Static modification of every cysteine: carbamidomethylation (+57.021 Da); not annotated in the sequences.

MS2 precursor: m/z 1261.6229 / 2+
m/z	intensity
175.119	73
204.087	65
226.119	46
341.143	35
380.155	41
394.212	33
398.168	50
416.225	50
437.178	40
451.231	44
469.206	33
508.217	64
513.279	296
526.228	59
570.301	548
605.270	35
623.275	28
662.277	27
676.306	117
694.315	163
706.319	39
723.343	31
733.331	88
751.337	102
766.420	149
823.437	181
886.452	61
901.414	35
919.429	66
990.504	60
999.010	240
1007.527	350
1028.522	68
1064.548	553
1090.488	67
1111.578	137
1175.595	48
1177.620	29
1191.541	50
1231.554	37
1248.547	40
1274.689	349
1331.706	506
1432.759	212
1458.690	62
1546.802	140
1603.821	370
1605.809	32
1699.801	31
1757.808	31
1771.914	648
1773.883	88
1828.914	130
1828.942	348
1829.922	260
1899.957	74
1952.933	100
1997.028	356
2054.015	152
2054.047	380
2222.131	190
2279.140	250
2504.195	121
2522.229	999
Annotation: y1 175.119 | internal AGP 226.119 | internal DAGP 341.143 | b5-H2O 380.155 | b5 398.168 | y4 416.225 | internal PAGPAG 451.231 | b6 469.206 | b7-H2O 508.217 | y5 513.279 | b7 526.228 | y6 570.301 | b8-H2O 605.270 | b8 623.275 | b9-H2O 676.306 | b9 694.315 | a10 723.343 | b10-H2O 733.331 | b10 751.337 | y8 766.420 | y9 823.437 | y20 2+ 886.452 | b12-H2O 901.414 | b12 919.429 | y11-NH3 990.504 | y23 2+ 999.010 | y11 1007.527 | y12 1064.548 | b14 1090.488 | y26 2+ 1111.578 | y28 2+ 1175.595 | y13 1177.620 | b15 1191.541 | b16-NH3 1231.554 | b16 1248.547 | y14 1274.689 | y15 1331.706 | y16 1432.759 | b18 1458.690 | y17 1546.802 | y18 1603.821 | b21 1699.801 | y20 1771.914 | y21 1828.942 | y22 1899.957 | b24 1952.933 | y23 1997.028 | y24 2054.047 | y26 2222.131 | y27 2279.140 | precursor 2522.229
Sequence: GDAGPAGPAGPAGNTGPLGPSGPVGPP[+15.9949]GAR - favoured
Measured neutral mass: 2521.231 Da

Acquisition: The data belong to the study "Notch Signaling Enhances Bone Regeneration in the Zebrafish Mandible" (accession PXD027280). Derived from Danio rerio. Recorded for this sample: material: regenerating mandible tissue. Digestion: trypsin. Instrument for these spectra: Q Exactive HF. Fragment m/z values are singly charged equivalents where a charge could be assigned, and as recorded otherwise.